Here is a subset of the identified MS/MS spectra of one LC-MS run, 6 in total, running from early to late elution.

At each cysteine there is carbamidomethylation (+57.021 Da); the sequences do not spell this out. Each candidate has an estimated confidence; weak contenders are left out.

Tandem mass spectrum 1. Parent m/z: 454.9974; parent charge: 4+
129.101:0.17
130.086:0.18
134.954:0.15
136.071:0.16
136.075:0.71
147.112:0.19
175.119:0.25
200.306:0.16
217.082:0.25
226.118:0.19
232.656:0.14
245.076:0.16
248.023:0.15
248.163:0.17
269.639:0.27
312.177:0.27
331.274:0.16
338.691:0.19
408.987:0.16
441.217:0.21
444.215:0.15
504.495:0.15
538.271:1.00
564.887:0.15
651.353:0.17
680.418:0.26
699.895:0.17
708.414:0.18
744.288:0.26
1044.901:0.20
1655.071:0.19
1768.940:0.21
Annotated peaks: 538.271 = y4, 269.639 = y4^2, 312.177 = y2, 680.418 = a6, 175.119 = y1, 441.217 = y3, 708.414 = b6, 651.353 = y5
Putative IDs: {"LNRPQVITDELPEHR": 0.90}
Precursor mass error: +0.7 ppm; Intensity explained: 35%; Bond coverage: 6 of 14; Protein match: Adipocyte plasma membrane-associated protein (APMAP, A0A671Y6K2); Location: 12-26; Species: Sparus aurata; Neutral mass: 1815.960 Da

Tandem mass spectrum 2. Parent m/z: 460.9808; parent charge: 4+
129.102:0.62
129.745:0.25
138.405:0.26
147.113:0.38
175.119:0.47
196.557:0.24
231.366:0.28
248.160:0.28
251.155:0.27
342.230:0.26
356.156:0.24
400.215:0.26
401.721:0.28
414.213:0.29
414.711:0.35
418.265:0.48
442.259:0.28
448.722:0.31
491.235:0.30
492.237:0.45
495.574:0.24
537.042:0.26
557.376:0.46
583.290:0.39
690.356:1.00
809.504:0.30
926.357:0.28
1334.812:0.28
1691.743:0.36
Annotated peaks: 690.356 = b6, 129.102 = y1-18, 418.265 = y4, 492.237 = b9-18^2, 147.113 = y1, 448.722 = b8-18^2, 414.213 = b7^2, 248.160 = y2
Putative IDs: {"SIRDFAHSSFQM[Oxidation]GLTK": 0.90}
Precursor mass error: +0.2 ppm; Intensity explained: 38%; Bond coverage: 5 of 15; Protein match: Isocitrate dehydrogenase [NADP] (IDH1, A0A671YFF8); Location: 193-208; Species: Sparus aurata; Neutral mass: 1839.894 Da

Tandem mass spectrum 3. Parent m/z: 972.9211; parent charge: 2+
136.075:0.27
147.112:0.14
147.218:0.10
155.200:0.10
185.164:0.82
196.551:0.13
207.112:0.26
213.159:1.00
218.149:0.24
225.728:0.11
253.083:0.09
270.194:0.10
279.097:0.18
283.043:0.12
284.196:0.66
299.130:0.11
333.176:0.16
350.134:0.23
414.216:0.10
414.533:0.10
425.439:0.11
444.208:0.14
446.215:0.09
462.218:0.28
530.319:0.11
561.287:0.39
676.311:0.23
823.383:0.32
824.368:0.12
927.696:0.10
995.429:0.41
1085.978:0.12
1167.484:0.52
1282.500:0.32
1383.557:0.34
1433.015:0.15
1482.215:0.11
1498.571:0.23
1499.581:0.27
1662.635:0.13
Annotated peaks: 213.159 = b2, 185.164 = a2, 284.196 = b3, 1167.484 = y11, 995.429 = y9, 561.287 = y5, 1383.557 = y13, 823.383 = y7, 1282.500 = y12, 462.218 = y4, 1499.581 = y14 M+1, 136.075 = imm(Y), 218.149 = y2, 676.311 = y6, 1498.571 = y14, 350.134 = int AYD, 279.097 = int YD, 333.176 = y3, 147.112 = y1, 444.208 = y4-18
Putative IDs: {"LVAYDTDGDGDFDVEDAK": 0.99}
Precursor mass error: +0.2 ppm; Intensity explained: 75%; Bond coverage: 14 of 17; Neutral mass: 1943.828 Da

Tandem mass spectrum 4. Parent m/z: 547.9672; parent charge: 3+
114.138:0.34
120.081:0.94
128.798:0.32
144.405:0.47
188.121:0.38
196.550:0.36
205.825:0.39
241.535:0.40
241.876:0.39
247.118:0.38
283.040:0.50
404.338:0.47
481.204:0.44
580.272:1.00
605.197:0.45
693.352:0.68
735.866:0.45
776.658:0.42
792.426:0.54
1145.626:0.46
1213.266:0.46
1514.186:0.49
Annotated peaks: 580.272 = b5, 120.081 = imm(F), 693.352 = b6, 792.426 = b7, 481.204 = b4
Putative IDs: {"IDDHVLVIGGDTLFK": 0.90}
Precursor mass error: +1.5 ppm; Intensity explained: 34%; Bond coverage: 4 of 14; Protein match: Zgc:136439 (zgc:136439, A0A671V241); Location: 112-126; Species: Sparus aurata; Neutral mass: 1640.880 Da

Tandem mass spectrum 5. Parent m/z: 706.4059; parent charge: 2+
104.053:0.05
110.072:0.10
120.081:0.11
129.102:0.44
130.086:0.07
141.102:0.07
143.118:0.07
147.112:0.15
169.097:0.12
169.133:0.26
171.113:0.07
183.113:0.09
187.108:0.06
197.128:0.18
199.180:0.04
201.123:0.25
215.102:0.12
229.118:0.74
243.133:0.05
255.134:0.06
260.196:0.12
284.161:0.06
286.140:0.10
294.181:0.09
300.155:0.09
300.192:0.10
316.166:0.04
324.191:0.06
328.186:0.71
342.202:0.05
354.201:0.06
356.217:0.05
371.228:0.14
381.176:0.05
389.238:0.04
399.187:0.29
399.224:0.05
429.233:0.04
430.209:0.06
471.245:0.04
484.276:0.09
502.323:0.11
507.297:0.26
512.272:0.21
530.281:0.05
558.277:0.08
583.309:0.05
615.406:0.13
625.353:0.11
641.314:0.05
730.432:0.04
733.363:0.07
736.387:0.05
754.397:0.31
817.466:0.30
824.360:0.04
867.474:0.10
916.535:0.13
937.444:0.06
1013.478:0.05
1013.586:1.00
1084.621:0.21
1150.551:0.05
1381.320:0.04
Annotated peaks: 1013.586 = y9, 229.118 = b2, 328.186 = b3, 129.102 = y1-18, 817.466 = y7, 399.187 = int PVSD, 169.133 = int PV-28, 507.297 = y9^2, 201.123 = a2, 512.272 = int PVSDI, 1084.621 = y10, 197.128 = int PV, 147.112 = y1, 371.228 = y3-18, 916.535 = y8, 615.406 = y5, 169.097 = int AP, 260.196 = y2, 215.102 = int DV, 625.353 = int PVSDII, 502.323 = y4, 286.140 = int DVA, 300.192 = a3, 141.102 = int AP-28, 143.118 = int VA-28, 130.086 = y1-17, 171.113 = int VA, 187.108 = int VS, 284.161 = int PVS, 356.217 = int IIE, 342.202 = int DII, 399.224 = b4, 243.133 = int IE, 471.245 = int DIIE, 429.233 = int SDII, 389.238 = y3, 730.432 = y6
Putative IDs: {"LDVAPVSDIIEIK": 0.99}
Precursor mass error: +0.2 ppm; Intensity explained: 78%; Bond coverage: 11 of 12; Protein match: Electron transfer flavoprotein subunit alpha, mitochondrial (ETFA, A0A671XRW6); Location: 187-199; Species: Sparus aurata; Neutral mass: 1410.797 Da

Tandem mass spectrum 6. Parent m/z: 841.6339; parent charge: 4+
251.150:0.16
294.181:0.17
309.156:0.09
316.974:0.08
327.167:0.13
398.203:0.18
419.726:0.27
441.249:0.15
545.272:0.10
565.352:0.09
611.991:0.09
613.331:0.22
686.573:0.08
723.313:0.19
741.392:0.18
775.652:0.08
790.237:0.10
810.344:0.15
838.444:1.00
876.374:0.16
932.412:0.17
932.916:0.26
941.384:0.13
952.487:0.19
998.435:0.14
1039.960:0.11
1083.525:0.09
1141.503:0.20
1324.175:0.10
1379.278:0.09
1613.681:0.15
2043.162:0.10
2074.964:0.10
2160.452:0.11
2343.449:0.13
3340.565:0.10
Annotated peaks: 838.444 = y7, 419.726 = y7^2, 932.916 = b16^2 M+1, 613.331 = y5, 952.487 = y8, 723.313 = b6, 398.203 = int PQTA, 741.392 = y6, 294.181 = y2, 932.412 = b16^2, 251.150 = int LH, 810.344 = b7, 441.249 = y3, 1613.681 = b14, 941.384 = b8, 327.167 = int PQT, 545.272 = int PQTAF, 1083.525 = y9, 309.156 = int PQT-18
Putative IDs: {"KADCTFSMSDEDLLHLMTGQMNPQTAFFK": 0.90}
Precursor mass error: -0.4 ppm; Intensity explained: 68%; Bond coverage: 12 of 28; Protein match: Sterol carrier protein 2 (SCP2, A0A671V0N2); Location: 510-538; Species: Sparus aurata; Neutral mass: 3362.506 Da

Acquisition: The sample comes from Sparus aurata. Sample conditions: material: liver; trial: overcrowding; time: 54 days. Proteins were digested with trypsin. Spectra were acquired on Q Exactive.